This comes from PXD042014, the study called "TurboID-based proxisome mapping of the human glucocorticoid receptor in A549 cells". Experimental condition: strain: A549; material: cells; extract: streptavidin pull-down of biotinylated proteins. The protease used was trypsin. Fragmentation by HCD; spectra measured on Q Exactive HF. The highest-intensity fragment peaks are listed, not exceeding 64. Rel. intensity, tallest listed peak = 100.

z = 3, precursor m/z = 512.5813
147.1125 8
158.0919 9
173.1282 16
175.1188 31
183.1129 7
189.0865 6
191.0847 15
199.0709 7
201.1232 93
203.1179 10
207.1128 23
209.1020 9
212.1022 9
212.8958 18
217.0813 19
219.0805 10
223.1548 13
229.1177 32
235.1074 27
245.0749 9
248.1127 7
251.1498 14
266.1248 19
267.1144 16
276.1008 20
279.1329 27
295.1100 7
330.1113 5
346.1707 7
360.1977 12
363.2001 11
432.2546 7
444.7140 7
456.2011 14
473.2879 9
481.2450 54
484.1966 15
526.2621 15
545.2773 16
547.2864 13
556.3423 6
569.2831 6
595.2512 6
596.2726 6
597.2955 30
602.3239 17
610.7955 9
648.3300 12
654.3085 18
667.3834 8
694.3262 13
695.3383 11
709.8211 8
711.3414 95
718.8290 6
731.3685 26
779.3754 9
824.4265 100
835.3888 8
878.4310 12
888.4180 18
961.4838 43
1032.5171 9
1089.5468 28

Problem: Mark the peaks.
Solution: {"y1-NH3": 158.0919, "y1": 175.1188, "internal ST": 189.0865, "internal SM-CO": 191.0847, "internal ES-H2O": 199.0709, "a2": 201.1232, "internal AY-CO": 207.1128, "internal AH": 209.1020, "internal ES": 217.0813, "internal SM": 219.0805, "internal HL-CO": 223.1548, "b2": 229.1177, "internal AY": 235.1074, "internal HL": 251.1498, "internal GAH": 266.1248, "internal SMG": 276.1008, "y3-NH3": 346.1707, "y3": 363.2001, "y8^2+": 481.2450, "y4": 526.2621, "y10^2+": 545.2773, "y5": 597.2955, "y11^2+": 610.7955, "y12^2+": 654.3085, "y13-H2O^2+": 709.8211, "y6": 711.3414, "y13^2+": 718.8290, "y7": 824.4265, "y8": 961.4838, "y9": 1032.5171, "y10": 1089.5468}

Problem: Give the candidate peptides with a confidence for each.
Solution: VESMGAHLNAYSTR
Match confidence: 99%

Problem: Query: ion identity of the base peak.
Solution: Peak at m/z 824.4265, assigned y7: the last 7 residues (LNAYSTR), charge 1+.

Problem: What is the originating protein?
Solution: Cytochrome b-c1 complex subunit 1, mitochondrial (UQCRC1, P31930), residues 113 to 126.